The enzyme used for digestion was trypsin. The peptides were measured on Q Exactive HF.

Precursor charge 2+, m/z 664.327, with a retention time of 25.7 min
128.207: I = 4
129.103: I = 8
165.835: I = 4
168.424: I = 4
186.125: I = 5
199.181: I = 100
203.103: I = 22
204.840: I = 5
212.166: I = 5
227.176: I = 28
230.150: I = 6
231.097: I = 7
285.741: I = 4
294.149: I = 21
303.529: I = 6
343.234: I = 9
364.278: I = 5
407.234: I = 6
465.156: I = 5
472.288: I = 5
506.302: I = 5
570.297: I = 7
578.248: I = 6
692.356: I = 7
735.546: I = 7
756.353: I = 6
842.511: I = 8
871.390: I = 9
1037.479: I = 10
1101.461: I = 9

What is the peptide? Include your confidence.
LITEDGEYIM(+15.99)K - almost certain

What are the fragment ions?
y2 (294.15) | y3 (407.23) | y4 (570.30) | y7 (871.39) | b2 (227.18) | y1-H2O (129.10) | y2-CH4SO (230.15) | y3-CH4SO (343.23) | y4-CH4SO (506.30) | y9-CH4SO (1037.48) | a2 (199.18) | int(TE-CO) (203.10) | int(TE) (231.10)

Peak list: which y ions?
y2, y3, y4 and y7.

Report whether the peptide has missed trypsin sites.
No site was missed.

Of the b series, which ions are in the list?
b2.

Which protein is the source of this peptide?
Uncharacterized protein (PFDSM3638_02450, A0A5C0XP61), residues 26 to 36.